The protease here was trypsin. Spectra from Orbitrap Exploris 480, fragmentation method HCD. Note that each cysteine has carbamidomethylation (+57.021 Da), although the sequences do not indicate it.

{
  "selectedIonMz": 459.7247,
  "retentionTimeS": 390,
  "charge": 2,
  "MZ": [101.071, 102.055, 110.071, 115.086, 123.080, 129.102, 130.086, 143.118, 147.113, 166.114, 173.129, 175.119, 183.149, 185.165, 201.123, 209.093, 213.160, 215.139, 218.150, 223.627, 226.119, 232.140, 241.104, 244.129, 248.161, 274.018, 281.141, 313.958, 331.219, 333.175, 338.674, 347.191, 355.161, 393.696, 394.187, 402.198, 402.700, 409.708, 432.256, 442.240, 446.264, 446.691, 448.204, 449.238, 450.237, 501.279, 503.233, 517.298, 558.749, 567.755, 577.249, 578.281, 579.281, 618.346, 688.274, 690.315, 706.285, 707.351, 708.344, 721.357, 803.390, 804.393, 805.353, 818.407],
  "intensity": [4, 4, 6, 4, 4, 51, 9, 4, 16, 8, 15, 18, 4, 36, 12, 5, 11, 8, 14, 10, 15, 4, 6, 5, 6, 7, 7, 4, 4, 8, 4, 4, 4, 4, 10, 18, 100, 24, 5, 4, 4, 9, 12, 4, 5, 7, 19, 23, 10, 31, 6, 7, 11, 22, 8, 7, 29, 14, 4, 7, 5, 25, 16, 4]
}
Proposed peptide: IVEEN[Deamidated]GEK, secure, 99%
Mods: deamidation on N5 | Theoretical neutral mass: 917.4342 Da | Intensity explained: 26% | Cleavages seen: 6 of 7 | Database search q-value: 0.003
Annotated peaks:
* 102.055 = Imm-E
* 129.102 = y1-H2O
* 130.086 = y1-NH3
* 147.113 = y1
* 185.165 = a2
* 213.160 = b2
* 333.175 = y3
* 448.204 = y4
* 577.249 = y5
* 688.274 = y6-H2O
* 706.285 = y6
* 805.353 = y7